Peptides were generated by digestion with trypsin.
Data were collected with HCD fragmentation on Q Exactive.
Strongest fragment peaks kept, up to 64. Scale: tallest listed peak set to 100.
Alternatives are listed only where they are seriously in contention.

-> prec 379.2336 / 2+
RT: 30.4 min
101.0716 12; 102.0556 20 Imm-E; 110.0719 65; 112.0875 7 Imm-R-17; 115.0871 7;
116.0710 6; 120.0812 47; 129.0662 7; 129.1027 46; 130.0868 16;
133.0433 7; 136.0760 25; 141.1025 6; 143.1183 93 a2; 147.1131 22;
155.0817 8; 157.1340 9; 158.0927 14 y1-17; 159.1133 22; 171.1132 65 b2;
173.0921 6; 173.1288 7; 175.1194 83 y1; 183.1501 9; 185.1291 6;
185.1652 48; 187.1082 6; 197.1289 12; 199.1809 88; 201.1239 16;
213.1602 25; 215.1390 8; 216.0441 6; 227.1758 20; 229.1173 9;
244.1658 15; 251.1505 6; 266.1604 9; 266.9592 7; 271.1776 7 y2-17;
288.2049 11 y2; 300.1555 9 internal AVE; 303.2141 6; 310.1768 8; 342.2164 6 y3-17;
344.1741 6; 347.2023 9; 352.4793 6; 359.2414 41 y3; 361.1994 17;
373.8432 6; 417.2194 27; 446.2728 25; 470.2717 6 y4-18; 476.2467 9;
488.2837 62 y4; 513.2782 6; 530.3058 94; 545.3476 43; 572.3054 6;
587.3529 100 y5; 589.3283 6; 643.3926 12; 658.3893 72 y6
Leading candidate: VAVEAIR
Est. probability: 95%
Theoretical neutral mass: 756.4494 Da
Precursor error: +4.3 ppm
Backbone bonds with an ion: 6 of 6
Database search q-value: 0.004
Protein match: Cohesin subunit SA-1 (STAG1, Q8WVM7)
Location: 389-395
Taxon: Homo sapiens
Termini: one end was not made by the enzyme
Residues whose order the peaks leave open: none